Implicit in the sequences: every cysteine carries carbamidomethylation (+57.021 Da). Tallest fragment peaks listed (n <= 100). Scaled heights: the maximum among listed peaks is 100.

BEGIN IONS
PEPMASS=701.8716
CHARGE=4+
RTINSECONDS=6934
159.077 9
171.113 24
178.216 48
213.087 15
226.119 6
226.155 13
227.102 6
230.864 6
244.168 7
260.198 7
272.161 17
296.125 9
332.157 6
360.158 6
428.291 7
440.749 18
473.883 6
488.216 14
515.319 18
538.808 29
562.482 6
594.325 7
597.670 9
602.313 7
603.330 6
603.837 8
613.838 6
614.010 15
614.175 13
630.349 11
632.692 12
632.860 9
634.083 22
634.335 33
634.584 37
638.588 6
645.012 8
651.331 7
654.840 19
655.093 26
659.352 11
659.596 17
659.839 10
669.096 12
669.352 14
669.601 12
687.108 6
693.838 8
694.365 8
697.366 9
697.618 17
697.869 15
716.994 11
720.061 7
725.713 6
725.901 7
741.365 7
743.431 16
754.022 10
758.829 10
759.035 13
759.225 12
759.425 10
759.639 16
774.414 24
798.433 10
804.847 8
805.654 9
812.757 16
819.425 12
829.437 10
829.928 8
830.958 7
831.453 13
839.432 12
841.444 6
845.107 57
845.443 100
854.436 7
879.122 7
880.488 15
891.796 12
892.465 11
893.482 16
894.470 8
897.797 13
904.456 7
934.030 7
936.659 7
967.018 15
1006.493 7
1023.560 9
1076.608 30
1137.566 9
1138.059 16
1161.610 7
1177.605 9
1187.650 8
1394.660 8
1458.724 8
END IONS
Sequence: LGTPDFQLFKNGVAQ[Ammonia-loss]EPVHLDSPAIK
Certainty: 60%
Runners-up: LGTPDFQLFKN[Ammonia-loss]GVAQEPVHLDSPAIK, 10%
Observed mass: 2803.457 Da
What each peak is for the first candidate: {"b2": 171.113, "a3": 244.168, "y2": 260.198, "b3": 272.161, "PDF internal": 360.158, "y4": 428.291, "y8(2+)": 440.749, "PDFQ internal": 488.216, "y5": 515.319, "y10(2+)": 538.808, "y11-H2O(2+)": 594.325, "y11(2+)": 603.330, "y11(2+) iso1": 603.837, "y6": 630.349, "y23(4+)": 634.083, "y23(4+) iso1": 634.335, "y23(4+) iso2": 634.584, "y18(3+)": 645.012, "b12-NH3(2+)": 651.331, "b12(2+)": 659.839, "y13(2+)": 694.365, "precursor-H2O(4+)": 697.366, "precursor-NH3(4+)": 697.618, "precursor-NH3(4+) iso1": 697.869, "b20(3+)": 725.713, "b7-H2O": 741.365, "y7": 743.431, "y21(3+)": 774.414, "y22(3+)": 812.757, "y16(2+)": 829.437, "y23(3+)": 845.107, "y23(3+) iso1": 845.443, "b8-H2O": 854.436, "y8": 880.488, "y17(2+)": 893.482, "y25(3+)": 897.797, "b17-H2O(2+)": 904.456, "y18(2+)": 967.018, "y19(2+)": 1023.560, "y10": 1076.608, "y11-H2O": 1187.650}

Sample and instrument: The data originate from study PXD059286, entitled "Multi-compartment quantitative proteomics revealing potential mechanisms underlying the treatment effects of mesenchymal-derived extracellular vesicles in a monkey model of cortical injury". The specimen is from Macaca mulatta. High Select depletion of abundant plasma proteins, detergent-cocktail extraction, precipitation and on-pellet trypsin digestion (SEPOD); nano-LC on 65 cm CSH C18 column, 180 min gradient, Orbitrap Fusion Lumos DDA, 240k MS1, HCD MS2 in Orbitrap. Conditions of this sample: material: depleted plasma; health: cortical injury of primary motor cortex; time: 14 days after injury (before second infusion). Proteolysis: trypsin. Spectra were recorded on Orbitrap Fusion Lumos using HCD fragmentation.